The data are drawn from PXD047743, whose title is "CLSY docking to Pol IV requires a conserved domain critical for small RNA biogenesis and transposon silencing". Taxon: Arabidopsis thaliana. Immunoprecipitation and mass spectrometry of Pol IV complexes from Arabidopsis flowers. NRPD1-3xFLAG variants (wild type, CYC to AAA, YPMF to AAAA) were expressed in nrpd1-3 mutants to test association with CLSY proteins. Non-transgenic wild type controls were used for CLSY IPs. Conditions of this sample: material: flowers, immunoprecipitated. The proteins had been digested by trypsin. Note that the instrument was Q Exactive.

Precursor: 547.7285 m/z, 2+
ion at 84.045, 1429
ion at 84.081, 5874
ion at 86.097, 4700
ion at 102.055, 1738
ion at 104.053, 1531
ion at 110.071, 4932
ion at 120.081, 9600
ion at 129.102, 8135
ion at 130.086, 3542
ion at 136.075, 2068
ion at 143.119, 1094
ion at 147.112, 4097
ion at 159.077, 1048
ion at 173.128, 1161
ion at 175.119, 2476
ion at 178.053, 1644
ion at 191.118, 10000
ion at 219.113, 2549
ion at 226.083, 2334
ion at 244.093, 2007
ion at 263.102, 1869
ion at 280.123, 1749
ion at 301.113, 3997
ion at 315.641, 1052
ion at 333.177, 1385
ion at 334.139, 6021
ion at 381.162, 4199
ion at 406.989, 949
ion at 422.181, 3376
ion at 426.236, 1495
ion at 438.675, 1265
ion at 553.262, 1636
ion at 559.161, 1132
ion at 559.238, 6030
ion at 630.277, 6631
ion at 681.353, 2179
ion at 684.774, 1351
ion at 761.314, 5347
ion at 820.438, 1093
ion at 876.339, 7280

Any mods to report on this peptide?
Yes, record carbamidomethylation on C7.

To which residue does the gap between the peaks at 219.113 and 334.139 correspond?
The gap is 115.026, which matches aspartate (D), residue mass 115.027.

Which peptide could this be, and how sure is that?
AFDMAHC(+57.02)SR
Probability: 0.99

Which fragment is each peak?
104.053 → imm(M)
110.071 → imm(H)
120.081 → imm(F)
175.119 → y1
191.118 → a2
219.113 → b2
263.102 → internal FD
280.123 → y4++
315.641 → y5++
334.139 → b3
381.162 → y6++
422.181 → y3
438.675 → y7++
559.238 → y4
630.277 → y5
761.314 → y6
876.339 → y7

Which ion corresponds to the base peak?
Peak m/z 191.118 -> a2: the first 2 residues (AF), charge 1+, minus CO.

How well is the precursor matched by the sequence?
By calculation the m/z is 547.7289, which means an error of -0.8 ppm.